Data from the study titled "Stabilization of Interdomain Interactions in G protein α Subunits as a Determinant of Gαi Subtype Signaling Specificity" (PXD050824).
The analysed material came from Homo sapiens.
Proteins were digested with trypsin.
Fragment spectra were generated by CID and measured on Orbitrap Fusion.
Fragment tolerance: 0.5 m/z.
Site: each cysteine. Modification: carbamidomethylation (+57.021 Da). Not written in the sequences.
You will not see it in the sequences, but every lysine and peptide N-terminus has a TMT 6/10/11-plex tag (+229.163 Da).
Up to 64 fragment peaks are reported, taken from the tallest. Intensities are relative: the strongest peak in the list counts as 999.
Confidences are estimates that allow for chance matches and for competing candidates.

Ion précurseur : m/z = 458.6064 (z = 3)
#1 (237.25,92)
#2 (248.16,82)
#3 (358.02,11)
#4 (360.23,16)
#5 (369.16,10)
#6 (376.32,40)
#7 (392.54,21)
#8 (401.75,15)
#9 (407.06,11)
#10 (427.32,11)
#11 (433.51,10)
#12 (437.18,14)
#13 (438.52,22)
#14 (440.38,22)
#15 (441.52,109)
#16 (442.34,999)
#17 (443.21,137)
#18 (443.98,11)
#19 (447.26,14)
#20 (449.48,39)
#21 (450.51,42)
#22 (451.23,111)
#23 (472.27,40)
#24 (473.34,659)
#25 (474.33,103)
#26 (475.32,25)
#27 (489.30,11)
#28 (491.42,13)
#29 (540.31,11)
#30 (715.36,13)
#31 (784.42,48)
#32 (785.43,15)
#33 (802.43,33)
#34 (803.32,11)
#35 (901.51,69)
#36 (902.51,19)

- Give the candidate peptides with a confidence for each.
  - GDVDVSVPK, probability 0.90
- SRQNWPK, probability 0.05
The evidence is split between these peptides.

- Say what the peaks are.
  237.25 y2++; 376.32 y1+; 442.34 b7-H2O++; 451.23 b7++; 473.34 y2+; 474.33 y2+ 13C; 715.36 b5+; 784.42 b6-H2O+; 785.43 b6-H2O+ 13C; 802.43 b6+; 803.32 b6+ 13C; 901.51 b7+; 902.51 b7+ 13C

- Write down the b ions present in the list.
  b5, b6 and b7.

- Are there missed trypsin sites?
  No.

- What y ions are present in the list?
  y1 and y2.

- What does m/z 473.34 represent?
  Peak at m/z 473.34, assigned y2+: the last 2 residues (PK), charge 1+.